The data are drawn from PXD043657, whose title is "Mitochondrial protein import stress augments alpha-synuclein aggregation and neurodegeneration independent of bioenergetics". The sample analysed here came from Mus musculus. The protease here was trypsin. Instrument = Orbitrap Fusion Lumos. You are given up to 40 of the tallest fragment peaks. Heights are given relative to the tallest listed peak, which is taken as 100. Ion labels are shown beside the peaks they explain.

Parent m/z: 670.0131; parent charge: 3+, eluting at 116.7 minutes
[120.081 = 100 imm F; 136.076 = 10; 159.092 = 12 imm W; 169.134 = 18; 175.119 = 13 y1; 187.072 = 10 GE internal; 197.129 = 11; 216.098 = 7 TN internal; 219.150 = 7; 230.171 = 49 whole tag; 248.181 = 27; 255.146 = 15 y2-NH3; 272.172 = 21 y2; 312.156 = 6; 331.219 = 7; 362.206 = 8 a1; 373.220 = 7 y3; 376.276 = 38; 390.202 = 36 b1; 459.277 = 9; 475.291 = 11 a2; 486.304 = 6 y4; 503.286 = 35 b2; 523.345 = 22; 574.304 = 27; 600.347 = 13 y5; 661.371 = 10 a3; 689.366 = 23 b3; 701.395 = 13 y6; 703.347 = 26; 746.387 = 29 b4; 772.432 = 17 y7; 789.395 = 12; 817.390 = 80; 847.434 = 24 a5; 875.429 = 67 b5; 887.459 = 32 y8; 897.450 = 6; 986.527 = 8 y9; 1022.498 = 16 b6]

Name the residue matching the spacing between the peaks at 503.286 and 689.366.
For a gap of 186.080, the match is tryptophan (W), with residue mass 186.079.

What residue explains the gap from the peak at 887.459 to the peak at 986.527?
That is a gap of 99.068, so it matches valine (V) (residue mass 99.068).

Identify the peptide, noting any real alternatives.
[TMT6plex]-C[Carbamidomethyl]LWGEFVDATNLTPR (99%)

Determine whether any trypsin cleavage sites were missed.
No missed cleavages.

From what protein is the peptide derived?
Beta-hexosaminidase subunit beta (Hexb, P20060), residues 466 to 480.